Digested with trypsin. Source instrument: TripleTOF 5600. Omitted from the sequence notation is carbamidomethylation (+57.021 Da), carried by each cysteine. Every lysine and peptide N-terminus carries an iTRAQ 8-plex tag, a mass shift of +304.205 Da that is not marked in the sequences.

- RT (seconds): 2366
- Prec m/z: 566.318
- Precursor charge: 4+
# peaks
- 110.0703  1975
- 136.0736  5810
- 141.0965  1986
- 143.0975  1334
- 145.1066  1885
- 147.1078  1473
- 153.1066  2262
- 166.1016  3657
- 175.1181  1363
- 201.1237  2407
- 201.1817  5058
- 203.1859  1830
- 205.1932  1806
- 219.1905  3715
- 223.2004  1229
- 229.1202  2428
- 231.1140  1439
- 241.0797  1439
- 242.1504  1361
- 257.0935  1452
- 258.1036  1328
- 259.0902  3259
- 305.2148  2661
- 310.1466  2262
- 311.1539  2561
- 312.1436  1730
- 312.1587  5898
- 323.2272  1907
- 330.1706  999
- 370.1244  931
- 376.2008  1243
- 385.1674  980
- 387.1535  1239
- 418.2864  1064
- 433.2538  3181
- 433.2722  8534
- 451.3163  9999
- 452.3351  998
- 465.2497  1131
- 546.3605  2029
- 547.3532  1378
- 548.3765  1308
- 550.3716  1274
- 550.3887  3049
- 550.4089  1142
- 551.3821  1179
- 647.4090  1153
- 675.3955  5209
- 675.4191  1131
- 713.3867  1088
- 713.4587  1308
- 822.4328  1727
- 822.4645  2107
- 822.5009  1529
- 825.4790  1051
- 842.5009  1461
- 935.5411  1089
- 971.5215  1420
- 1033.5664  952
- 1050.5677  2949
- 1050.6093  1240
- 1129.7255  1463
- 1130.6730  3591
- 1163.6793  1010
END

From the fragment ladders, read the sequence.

Precursor neutral mass is 2261.243 Da (m/z 566.318, charge state 4+).

The y series goes from the C-terminus, and its starting value is water plus a proton (19.018):
y1 451.3163: +432.2985 = K(+304.21)
y2 550.3887: +99.0724 = V
y3 713.4587: +163.0700 = Y
y4 842.5009: +129.0422 = E
Last y ion to whole peptide (MH+): 1419.75 = a gap (residues unknown)

b series, reading in from the N-terminus, initial value a proton (1.007):
b1 433.2722: +432.2649 = Q with the terminal +304.21
b2 546.3605: +113.0883 = L/I
b3 675.3955: +129.0350 = E
b4 822.4645: +147.0690 = F
b5 935.5411: +113.0766 = L/I
b6 1050.5677: +115.0266 = D

Given the precursor mass, the b ion at 1050.5677 and the y ion at 842.5009 break bonds that are 370.19 apart: a gap (residues unknown)

So far the sequence reads QLEFLD<370.19>EYVK, with masses in place of the unread parts. I and L are not distinguished.

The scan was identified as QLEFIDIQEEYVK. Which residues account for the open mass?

IQE weighs 370.185, for the gap of 370.19.
The peptide's calculated mass is 2261.240 Da.

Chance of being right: 0.99
Fragment annotation: 136.07: imm(Y), 305.21: whole tag, 387.15: internal QEE, 433.27: b1, 451.32: y1, 546.36: b2, 550.39: y2, 647.41: a3, 675.40: b3, 713.46: y3, 822.46: b4, 825.48: y4-NH3, 842.50: y4, 935.54: b5, 971.52: y5, 1033.57: b6-NH3, 1050.57: b6, 1163.68: b7